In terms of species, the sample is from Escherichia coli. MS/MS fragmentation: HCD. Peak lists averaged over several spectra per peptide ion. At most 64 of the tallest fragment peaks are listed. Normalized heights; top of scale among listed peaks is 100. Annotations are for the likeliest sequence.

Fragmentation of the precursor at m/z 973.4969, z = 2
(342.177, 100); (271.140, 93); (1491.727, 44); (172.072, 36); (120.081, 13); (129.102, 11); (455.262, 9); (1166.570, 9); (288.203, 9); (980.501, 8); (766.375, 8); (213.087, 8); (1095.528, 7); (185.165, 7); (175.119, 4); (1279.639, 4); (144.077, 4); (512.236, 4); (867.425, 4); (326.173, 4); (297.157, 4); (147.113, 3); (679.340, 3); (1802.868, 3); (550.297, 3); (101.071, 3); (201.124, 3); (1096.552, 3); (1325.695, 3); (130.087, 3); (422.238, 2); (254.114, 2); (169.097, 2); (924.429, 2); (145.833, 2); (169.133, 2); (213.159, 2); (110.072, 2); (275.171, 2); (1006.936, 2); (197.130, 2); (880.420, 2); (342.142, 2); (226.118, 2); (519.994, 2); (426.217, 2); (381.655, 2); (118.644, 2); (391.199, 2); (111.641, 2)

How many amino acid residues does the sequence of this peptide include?
The peptide has 17 residues.

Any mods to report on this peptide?
Yes, it carries carbamylation on the N-terminus.

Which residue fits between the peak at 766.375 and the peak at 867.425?
The gap equals 101.050 and corresponds to threonine (T), which has a residue mass of 101.048.

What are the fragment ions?
y1 at 147.113; y2 at 275.171; y3 at 422.238; y4 at 550.297; y5 at 679.340; y6 at 766.375; y7 at 867.425; y8 at 980.501; y9 at 1095.528; y10 at 1166.570; y11 at 1279.639; y13 at 1491.727; b1 at 172.072; b2 at 271.140; b3 at 342.177; b4 at 455.262; y1-H2O at 129.102; y1-NH3 at 130.087; b2-NH3 at 254.114; a1 at 144.077; internal PD at 213.087; internal IPD at 326.173; internal PDIAD at 512.236; immonium Q at 101.071; immonium F at 120.081

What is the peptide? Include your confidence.
1) [Carbamyl]-QVAIPDIADLTSEQFQK 99%